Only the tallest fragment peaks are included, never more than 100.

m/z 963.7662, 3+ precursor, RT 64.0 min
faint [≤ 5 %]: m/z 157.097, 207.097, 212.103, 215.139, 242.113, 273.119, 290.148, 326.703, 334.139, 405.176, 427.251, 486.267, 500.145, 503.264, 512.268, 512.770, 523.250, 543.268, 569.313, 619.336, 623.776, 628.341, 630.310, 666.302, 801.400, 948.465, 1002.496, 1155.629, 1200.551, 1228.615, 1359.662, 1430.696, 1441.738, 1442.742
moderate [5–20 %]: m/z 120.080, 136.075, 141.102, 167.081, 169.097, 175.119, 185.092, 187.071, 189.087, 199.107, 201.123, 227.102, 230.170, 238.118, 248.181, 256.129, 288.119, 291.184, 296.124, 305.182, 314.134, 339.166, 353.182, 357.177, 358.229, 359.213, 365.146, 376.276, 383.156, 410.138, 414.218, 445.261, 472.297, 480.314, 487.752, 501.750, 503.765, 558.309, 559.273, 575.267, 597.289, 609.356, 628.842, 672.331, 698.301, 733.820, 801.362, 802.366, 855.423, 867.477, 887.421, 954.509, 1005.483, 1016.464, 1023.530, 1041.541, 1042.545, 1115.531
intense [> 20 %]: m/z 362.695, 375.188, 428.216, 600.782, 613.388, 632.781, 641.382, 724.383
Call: [TMT6plex]-ELHDMFM[Oxidation]DMAM[Oxidation]LVESQGEMIDR
Reliability: about even, 60%
Also possible: [TMT6plex]-ELHDMFM[Oxidation]DMAMLVESQGEM[Oxidation]IDR - less likely, 35%
Positional isomers that this scan does not fully resolve.
From protein: Syntaxin-1A (Stx1a, P32851) | Species: Rattus norvegicus
Fragment matches for the leading candidate:
ion	m/z
y1	175.12
y2	290.15
b1	359.21
b2	472.30
b3	609.36
b3++	305.18
b4	724.38
b4++	362.70
b5	855.42
b5++	428.22
b6	1002.50
b6++	501.75
b7++	575.27
b8++	632.78
b9++	698.30
b10++	733.82
y2-NH3	273.12
y12-CH4SO	1359.66
y13-CH4SO	1430.70
b8-CH4SO	1200.55
b8-H2O++	623.78
internal FM[Oxidation]D	410.14
imm F	120.08
whole tag	230.17

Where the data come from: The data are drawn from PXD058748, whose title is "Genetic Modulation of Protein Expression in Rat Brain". The sample is from Rattus norvegicus. The sample: material: whole brain. Peptides were generated by digestion with trypsin. The instrument was Orbitrap Fusion, and the fragmentation method was HCD.